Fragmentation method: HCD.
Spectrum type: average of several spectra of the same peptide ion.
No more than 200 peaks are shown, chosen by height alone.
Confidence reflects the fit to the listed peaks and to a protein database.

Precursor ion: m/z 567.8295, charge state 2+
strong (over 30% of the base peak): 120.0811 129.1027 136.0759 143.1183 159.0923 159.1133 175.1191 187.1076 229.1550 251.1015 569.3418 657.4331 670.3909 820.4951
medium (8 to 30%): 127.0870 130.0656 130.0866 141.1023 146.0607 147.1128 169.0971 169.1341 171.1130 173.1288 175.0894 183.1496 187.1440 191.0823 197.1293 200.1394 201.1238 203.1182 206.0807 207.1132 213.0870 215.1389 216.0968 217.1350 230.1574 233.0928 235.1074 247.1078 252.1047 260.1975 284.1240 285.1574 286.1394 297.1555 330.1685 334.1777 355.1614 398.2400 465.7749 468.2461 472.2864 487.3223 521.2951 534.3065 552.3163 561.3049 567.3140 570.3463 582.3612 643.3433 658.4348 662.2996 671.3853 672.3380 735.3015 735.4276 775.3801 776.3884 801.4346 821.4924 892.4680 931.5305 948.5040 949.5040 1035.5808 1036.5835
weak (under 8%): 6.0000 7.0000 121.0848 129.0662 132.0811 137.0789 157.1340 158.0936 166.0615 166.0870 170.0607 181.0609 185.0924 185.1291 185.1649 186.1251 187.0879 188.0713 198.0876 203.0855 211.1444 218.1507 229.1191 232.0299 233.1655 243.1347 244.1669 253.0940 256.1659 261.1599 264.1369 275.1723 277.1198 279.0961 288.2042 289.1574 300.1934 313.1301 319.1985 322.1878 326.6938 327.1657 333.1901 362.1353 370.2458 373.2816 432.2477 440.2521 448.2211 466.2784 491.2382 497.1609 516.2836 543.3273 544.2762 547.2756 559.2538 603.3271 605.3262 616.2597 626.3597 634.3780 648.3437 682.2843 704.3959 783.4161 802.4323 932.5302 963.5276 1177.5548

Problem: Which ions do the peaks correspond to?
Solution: y1+ +K 147.1128, y2+ +I 260.1975, y3+ +L 373.2816, y4+ +N 487.3223, y6+ +GL 657.4331, y7+ +Y 820.4951, y9+ +SQ 1035.5808, b2+ +VS 187.1076, b6+ 648.3437, y1-H2O+ 129.1027, y1-NH3+ 130.0866, y8-NH3+ 931.5305, b2-H2O+ 169.0971, b3-H2O+ 297.1555, a2+ 159.1133, int. GLN 285.1574, int. YGL 334.1777, int. GLNL 398.2400, int. YGLN 448.2211, imm Y 136.0759, imm Y iso1 137.0789, y6+ iso1 658.4348, y7+ iso1 821.4924, y8-NH3+ iso1 932.5302, y9+ iso1 1036.5835

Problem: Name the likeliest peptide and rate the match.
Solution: VSQYGLNLIK - 99%

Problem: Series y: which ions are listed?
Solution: y1, y2, y3, y4, y6, y7 and y9.